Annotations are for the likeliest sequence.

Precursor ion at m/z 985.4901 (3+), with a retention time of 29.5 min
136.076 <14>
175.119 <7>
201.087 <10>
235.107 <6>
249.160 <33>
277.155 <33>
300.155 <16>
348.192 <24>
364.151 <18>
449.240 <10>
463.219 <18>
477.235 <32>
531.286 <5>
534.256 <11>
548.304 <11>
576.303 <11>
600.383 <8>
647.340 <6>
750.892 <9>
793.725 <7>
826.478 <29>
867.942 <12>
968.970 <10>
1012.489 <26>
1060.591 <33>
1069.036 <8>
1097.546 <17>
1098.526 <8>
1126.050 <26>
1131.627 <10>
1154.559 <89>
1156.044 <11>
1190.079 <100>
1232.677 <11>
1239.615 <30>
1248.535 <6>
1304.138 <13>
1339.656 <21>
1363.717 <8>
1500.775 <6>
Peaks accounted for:
175.119 y1 +R
600.383 y6
826.478 y8 +PE
1060.591 y10 +PH
1131.627 y11 +A
1232.677 y12 +T
1363.717 y13 +M
1500.775 y14 +H
750.892 y14++
867.942 y16++ +AY
968.970 y18++ +SD
1012.489 y19++ +S
1069.036 y20++ +L
1097.546 y21++ +G
1126.050 y22++ +G
1154.559 y23++ +G
1190.079 y24++ +A
1239.615 y25++ +V
1304.138 y26++ +E
1339.656 y27++ +A
277.155 b2 +IY
348.192 b3 +A
477.235 b4 +E
576.303 b5 +V
647.340 b6 +A
249.160 a2
449.240 a4
548.304 a5
201.087 int AE
235.107 int YA
300.155 int AEV
364.151 int YAE
463.219 int YAEV
136.076 immonium Y
Peptide matches:
  IYAEVAGGGLSSDAYHMTAPHPEGIGVVR (near certain)
PTMs: none; Formula: C130H200N36O41S; Error: +3.1 ppm; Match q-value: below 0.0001; Source protein: 3-oxoacyl-[acyl-carrier-protein] synthase 2 (Celly_1253, F0RGQ2); Protein positions: 255-283; Species: Cellulophaga lytica; Residues whose order the peaks leave open: I1-Y2, S12-D13, A14-Y15, P20-H21, P22-E23, G24-V28

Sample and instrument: The study's record names Cellulophaga lytica and Pseudosulfitobacter pseudonitzschiae. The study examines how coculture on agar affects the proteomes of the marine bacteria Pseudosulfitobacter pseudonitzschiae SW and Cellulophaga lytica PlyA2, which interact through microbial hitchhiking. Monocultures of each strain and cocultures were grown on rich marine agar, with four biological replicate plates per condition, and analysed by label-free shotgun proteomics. For digestion, trypsin was used. Which instrument and fragmentation? Orbitrap Exploris 480 and HCD.